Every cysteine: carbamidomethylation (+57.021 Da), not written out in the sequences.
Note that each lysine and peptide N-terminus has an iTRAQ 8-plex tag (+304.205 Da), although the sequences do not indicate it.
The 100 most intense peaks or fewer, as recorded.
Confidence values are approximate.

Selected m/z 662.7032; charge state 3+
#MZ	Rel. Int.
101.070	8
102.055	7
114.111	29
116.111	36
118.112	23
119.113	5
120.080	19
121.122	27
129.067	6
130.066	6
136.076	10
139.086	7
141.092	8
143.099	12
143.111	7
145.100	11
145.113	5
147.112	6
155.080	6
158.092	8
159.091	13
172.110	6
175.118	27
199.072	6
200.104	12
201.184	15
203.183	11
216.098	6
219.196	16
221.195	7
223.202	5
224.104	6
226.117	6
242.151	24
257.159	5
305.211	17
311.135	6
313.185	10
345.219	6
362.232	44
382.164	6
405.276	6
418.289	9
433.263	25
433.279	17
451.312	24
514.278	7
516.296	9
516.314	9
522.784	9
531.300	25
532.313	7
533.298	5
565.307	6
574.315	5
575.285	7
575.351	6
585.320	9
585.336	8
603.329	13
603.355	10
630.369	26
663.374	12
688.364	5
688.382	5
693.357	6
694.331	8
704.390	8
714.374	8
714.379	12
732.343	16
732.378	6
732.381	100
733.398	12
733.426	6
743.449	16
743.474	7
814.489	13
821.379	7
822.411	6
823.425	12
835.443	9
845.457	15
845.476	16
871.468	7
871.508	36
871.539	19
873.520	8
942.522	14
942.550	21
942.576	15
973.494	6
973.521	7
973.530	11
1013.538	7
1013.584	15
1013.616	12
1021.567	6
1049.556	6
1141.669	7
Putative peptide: GPGSELQAAGALVWAVR (99%)
PTMs: only the fixed ones | Theoretical neutral mass: 1985.1001 Da | Precursor mass error: -6.2 ppm | Intensity explained: 50% | Cleavages seen: 14 of 16 | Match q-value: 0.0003 | Organism: Felis catus | Precursor neutral mass: 1985.088 Da
Ion assignments:
Imm-Q 101.07
Imm-E 102.06
reporter ion 114.11
reporter ion 116.11
reporter ion 118.11
reporter ion 119.11
reporter ion 121.12
y1-NH3 158.09
Imm-W 159.09
y1 175.12
internal AAG 200.10
internal GAL 242.15
y2-NH3 257.16
whole tag 305.21
internal LQA 313.19
y3 345.22
b1 362.23
y4-NH3 514.28
b3 516.31
y4 531.30
b4-H2O 585.32
b4 603.33
y5 630.37
b5-H2O 714.37
b5 732.38
y6 743.45
y7 814.49
b6 845.48
y8 871.51
y9 942.55
b7 973.53
y10 1013.58

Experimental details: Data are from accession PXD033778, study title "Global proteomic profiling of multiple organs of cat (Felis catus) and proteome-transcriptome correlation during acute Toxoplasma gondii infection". The specimen is from Felis catus. The sample: time: 7 days post-infection. Peptides were produced with trypsin as the protease. Analysis was carried out on TripleTOF 5600.